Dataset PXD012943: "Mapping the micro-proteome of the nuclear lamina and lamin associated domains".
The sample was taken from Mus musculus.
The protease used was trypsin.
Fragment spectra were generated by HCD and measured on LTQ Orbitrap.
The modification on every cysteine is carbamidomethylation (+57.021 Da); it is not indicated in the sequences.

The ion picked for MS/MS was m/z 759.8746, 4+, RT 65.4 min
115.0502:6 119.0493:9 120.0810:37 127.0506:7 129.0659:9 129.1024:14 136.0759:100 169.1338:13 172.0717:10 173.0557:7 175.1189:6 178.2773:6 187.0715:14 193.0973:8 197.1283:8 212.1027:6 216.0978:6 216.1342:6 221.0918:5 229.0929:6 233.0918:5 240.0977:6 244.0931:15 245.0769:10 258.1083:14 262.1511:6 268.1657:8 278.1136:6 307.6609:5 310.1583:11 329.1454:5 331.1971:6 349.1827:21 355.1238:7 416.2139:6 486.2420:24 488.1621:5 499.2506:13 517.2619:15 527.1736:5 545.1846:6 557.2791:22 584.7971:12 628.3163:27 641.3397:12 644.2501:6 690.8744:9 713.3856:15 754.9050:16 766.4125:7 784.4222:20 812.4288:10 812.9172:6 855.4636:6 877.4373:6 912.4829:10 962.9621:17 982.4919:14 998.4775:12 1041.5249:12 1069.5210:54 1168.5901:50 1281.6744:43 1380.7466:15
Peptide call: SKEATPVAAGEAGDEDGAVIVSK(bio)AAHSSR - 0.90
Monoisotopic mass: 3035.4618 Da
Precursor error: +2.5 ppm
Matched intensity: 66%
Bond coverage: 22 of 28
From protein: Protein ELYS (Ahctf1, Q8CJF7)
Position in protein: 1677-1705
Observed mass: 3035.469 Da
Peak identities: 129.07 [int. AG], 169.13 [int. PV-CO], 173.06 [int. GD], 175.12 [y1], 187.07 [int. GE], 197.13 [int. PV], 216.13 [b2], 240.10 [int. AGE-H2O], 244.09 [int. AGD], 245.08 [int. DE], 258.11 [int. AGE], 262.15 [y2], 268.17 [int. PVA], 307.66 [b6++], 329.15 [int. AAGE], 349.18 [y3], 416.21 [b4], 486.24 [y4], 499.25 [b5-H2O], 517.26 [b5], 557.28 [y5], 584.80 [y9++], 628.32 [y6], 641.34 [y10++], 690.87 [y11++], 713.39 [b7], 754.91 [y13++], 766.41 [b8-H2O], 784.42 [b8], 855.46 [b9], 912.48 [b10], 962.96 [y17++], 982.49 [y7], 998.48 [y18++], 1041.52 [b11], 1069.52 [y8], 1168.59 [y9], 1281.67 [y10], 1380.75 [y11]